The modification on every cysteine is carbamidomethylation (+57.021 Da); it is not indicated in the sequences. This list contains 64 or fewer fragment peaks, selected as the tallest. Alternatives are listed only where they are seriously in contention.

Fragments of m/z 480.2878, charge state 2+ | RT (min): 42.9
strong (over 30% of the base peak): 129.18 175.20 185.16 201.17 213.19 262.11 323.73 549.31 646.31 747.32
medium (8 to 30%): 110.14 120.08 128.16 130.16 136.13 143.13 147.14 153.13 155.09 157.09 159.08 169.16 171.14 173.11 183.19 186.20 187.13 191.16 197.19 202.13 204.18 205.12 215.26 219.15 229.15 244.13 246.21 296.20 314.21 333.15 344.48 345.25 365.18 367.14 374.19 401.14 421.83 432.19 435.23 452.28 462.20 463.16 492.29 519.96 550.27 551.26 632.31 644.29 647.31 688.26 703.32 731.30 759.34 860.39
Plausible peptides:
  VLTPGFVAR	0.99
PTMs: none | Elemental formula: C45H74N12O11 | Bonds covered: 8 of 8 | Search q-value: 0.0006
Annotated peaks:
Imm-F	120.08
y1-H2O	157.09
y1	175.20
a2	185.16
b2	213.19
y2-NH3	229.15
y2	246.21
b3-H2O	296.20
b3	314.21
y6(2+)	323.73
y3	345.25
y7(2+)	374.19
y4	492.29
y5	549.31
y5 13C	550.27
y6	646.31
y6 13C	647.31
y7	747.32
y8	860.39

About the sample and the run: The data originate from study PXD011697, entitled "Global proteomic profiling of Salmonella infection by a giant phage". The sample originates from Salmonella phage SPN3US. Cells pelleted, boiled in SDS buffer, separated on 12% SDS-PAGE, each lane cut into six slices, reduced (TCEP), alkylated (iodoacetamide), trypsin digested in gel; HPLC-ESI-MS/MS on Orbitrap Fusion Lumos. Enzyme used for proteolysis: trypsin. Measurements were performed with Orbitrap Fusion Lumos as the instrument. Fragments were measured at unit resolution, so match them within 0.5 m/z.